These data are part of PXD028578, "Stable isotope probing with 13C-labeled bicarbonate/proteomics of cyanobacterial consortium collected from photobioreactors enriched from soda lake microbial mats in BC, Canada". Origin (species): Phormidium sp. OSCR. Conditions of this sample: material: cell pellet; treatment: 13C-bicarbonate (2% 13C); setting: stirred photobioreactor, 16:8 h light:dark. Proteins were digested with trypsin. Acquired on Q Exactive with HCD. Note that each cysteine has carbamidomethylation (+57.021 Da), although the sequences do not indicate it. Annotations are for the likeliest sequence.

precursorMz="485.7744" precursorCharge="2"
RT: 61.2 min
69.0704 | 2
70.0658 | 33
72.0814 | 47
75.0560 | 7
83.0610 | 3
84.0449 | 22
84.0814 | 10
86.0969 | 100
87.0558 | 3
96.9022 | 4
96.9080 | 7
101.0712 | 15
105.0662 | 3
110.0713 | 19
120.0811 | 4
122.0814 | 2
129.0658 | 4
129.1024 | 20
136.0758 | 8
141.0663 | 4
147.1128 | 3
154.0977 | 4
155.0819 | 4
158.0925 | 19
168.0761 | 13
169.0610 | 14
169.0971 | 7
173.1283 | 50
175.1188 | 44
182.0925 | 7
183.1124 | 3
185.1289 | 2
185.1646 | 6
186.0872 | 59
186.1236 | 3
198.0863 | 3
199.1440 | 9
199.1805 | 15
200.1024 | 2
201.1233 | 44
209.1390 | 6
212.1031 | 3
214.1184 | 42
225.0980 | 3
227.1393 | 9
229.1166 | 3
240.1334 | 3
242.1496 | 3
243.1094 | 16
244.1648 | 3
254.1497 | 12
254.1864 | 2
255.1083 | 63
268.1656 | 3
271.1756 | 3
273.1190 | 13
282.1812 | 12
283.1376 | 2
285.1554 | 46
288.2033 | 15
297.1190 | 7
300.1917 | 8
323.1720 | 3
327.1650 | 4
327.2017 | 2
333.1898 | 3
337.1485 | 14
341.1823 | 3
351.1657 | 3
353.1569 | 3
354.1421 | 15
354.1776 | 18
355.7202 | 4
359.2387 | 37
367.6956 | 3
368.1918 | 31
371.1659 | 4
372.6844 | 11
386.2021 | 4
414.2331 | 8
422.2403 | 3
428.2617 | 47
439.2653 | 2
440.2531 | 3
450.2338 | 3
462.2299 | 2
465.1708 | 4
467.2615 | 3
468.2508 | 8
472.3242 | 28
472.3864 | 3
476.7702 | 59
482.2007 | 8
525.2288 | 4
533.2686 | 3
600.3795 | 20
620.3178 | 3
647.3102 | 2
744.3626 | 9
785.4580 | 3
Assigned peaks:
84.0449 → immonium Q-NH3
86.0969 → immonium L/I
101.0712 → a1
158.0925 → a2
168.0761 → b2-H2O
169.0610 → b2-NH3
175.1188 → y1
186.0872 → b2
225.0980 → b3-H2O
243.1094 → b3
271.1756 → y2-NH3
288.2033 → y2
353.1569 → b4-H2O
354.1421 → b4-NH3
359.2387 → y3
371.1659 → b4
472.3242 → y4
476.7702 → prec-H2O^2+
482.2007 → b5-NH3
600.3795 → y5
785.4580 → y7
Putative peptide: QGGQQLALR
Estimated probability: 99%
PTMs: none
Chemical formula: C40H71N15O13
Explained intensity: 39%
Protein match: Rho termination factor domain protein (Osc7112_4509, K9VMN2)
Location: 125-133
Order taken from the database: Q1-G2